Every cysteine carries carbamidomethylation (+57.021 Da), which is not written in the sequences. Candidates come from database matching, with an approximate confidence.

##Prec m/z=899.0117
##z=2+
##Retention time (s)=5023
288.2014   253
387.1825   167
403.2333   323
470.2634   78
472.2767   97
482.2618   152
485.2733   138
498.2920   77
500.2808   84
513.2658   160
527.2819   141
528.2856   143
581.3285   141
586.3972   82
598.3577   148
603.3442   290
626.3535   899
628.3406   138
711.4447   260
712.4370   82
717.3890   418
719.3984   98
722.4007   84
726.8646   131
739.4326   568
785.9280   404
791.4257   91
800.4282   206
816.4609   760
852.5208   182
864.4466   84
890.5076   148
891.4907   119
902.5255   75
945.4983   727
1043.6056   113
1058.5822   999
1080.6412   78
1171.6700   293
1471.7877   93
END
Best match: LLVGDQILEVNSIDLR (99%)
Modified residues: none
Elemental formula: C79H137N21O26
Theoretical neutral mass: 1796.0044 Da
Precursor error: +2.5 ppm
Matched intensity: 74%
Backbone bonds with an ion: 11 of 15
Precursor neutral mass: 1796.009 Da
Marked peaks: [(288.20, "y(2) +LR"), (403.23, "y(3) +D"), (603.34, "y(5) +SI"), (717.39, "y(6) +N"), (816.46, "y(7) +V"), (945.50, "y(8) +E"), (1058.58, "y(9) +L"), (1171.67, "y(10) +I"), (1471.79, "y(13) +GDQ"), (785.93, "y(14)++ +V"), (498.29, "b(5)"), (626.35, "b(6) +Q"), (739.43, "b(7) +I"), (852.52, "b(8) +L"), (1080.64, "b(10) +EV"), (722.40, "b(7)-NH3"), (598.36, "a(6)"), (711.44, "a(7)"), (890.51, "precursor-NH3++"), (470.26, "int DQIL")]

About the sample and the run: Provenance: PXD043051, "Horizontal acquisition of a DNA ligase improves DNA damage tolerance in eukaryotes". Taxon: Adineta vaga. The sample: material: whole animal soluble protein extract. Digestion was done with trypsin. Source instrument: timsTOF Pro.